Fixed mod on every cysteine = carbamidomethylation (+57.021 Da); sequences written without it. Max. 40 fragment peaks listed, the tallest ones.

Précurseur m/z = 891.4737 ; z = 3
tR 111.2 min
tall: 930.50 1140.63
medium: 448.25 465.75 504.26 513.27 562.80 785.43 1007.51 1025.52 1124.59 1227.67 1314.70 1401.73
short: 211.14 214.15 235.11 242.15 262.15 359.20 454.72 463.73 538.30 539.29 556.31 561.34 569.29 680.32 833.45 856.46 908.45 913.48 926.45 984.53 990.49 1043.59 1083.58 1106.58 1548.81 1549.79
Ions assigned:
211.14 internal PI
214.15 a_2
235.11 internal FS
242.15 b_2
262.15 y_2
448.25 y_4
465.75 y_9++
538.30 b_5-H2O
556.31 b_5
561.34 y_5
569.29 internal PGDTVV
833.45 y_8
908.45 b_9-H2O
913.48 y_9-NH3
926.45 b_9
930.50 y_9
1007.51 b_10-H2O
1025.52 b_10
1043.59 y_10
1106.58 b_11-H2O
1124.59 b_11
1140.63 y_11
1227.67 y_12
1314.70 y_13
1401.73 y_14
1548.81 y_15
Suggested sequence: QISINPGDTVVFSSSPIPGNTISVSR
Posterior probability: 0.90
Other possibilities: nothing close
Mods: none | Precursor mass error: +6.6 ppm | Share of listed intensity explained: 80% | Cleavages seen: 15 of 25 | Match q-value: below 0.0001 | From protein: Ribonuclease J (rnj, A0ABM5LVU7) | Position in protein: 318-343 | Neutral mass: 2671.399 Da

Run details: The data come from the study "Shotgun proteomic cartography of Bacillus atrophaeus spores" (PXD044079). The sample was sourced from Bacillus atrophaeus ATCC 9372. The sample: strain: ATCC 9372; material: spores; extract: SDS-PAGE single band, trypsin digest. Proteins were subjected to digestion with trypsin. Mass spectrometer: Q Exactive HF.